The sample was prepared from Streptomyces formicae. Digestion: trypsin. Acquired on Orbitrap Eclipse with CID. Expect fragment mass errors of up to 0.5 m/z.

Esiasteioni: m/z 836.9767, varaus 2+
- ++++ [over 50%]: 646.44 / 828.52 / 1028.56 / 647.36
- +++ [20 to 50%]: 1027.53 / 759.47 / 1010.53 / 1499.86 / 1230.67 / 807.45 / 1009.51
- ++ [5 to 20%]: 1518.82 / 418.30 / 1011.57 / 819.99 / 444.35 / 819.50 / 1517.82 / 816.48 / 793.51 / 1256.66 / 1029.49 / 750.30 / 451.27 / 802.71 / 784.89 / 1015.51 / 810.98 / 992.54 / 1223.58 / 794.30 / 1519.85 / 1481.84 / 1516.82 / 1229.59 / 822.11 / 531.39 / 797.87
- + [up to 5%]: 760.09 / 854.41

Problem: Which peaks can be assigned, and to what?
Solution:
y3 +LRR	444.35
y8	1027.53
b1 +(+304.21)-I	418.30
b2 +L	531.39
b4 +DF	793.51
b8	1229.59
y8-NH3	1010.53
b10-NH3	1481.84
y5 or b3	646.44
b6-H2O or y8-H2O	1009.51
y8-NH3+i	1011.57

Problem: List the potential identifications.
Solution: (+304.21)-ILDFPHSDLRR (prob. 99%)

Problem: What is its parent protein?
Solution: NAD-dependent glyceraldehyde-3-phosphate dehydrogenase (KY5_1871c, A0A291Q5A1), residues 188 to 198.